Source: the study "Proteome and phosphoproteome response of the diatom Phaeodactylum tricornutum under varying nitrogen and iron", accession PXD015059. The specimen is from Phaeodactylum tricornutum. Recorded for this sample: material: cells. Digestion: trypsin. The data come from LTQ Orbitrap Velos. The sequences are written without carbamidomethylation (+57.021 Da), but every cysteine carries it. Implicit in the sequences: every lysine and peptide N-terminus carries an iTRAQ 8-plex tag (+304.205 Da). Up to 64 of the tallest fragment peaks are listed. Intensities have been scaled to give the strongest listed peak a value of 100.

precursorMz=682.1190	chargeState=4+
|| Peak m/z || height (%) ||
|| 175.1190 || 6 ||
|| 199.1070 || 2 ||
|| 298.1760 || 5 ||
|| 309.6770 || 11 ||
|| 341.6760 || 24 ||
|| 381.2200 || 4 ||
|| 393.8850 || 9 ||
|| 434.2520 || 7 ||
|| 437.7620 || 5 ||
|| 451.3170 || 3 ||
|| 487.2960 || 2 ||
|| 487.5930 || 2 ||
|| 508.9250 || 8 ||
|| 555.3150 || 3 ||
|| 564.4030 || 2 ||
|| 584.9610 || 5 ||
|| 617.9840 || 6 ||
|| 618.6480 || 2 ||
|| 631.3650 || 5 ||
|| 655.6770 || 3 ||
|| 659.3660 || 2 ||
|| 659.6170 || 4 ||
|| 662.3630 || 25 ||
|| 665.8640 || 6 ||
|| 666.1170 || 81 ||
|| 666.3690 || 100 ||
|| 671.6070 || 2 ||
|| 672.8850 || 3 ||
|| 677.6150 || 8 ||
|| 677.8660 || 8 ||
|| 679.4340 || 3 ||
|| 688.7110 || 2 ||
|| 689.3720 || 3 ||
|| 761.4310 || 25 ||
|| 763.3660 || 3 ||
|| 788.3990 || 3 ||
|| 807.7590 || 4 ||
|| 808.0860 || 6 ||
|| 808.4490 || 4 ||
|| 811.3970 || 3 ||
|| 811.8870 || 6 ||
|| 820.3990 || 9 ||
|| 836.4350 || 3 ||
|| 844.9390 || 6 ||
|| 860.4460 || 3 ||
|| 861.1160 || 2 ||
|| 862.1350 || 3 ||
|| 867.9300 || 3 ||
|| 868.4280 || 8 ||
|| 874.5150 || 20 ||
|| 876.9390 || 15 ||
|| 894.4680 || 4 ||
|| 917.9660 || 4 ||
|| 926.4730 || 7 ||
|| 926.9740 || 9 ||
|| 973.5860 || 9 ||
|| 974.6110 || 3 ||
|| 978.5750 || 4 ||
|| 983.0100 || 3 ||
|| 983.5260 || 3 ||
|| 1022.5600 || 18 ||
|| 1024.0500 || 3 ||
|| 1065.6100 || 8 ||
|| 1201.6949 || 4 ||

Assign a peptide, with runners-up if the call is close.
  ELDVLVLDETDRLLDM(ox)GFRR 99%

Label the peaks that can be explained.
y1+	175.1190
y5-CH4SO++	309.6770
y5++	341.6760
y9+++	393.8850
b1+	434.2520
y12+++	508.9250
y14+++	584.9610
y15+++	617.9840
y16+++	655.6770
b3+	662.3630
p-CH4SO++++	666.1170
p-CH4SO++++ isotope	666.3690
p-H2O++++	677.6150
p-NH3++++	677.8660
b4+	761.4310
y13-CH4SO++	788.3990
y13-H2O++	811.3970
y13-NH3++	811.8870
y13++	820.3990
y14-CH4SO++	844.9390
y14-H2O++	867.9300
y14-NH3++	868.4280
b5+	874.5150
y14++	876.9390
y15-CH4SO++	894.4680
y15-NH3++	917.9660
y15++	926.4730
y15++ isotope	926.9740
b6+	973.5860
y16++	983.0100
b15++	1022.5600
b8+	1201.6949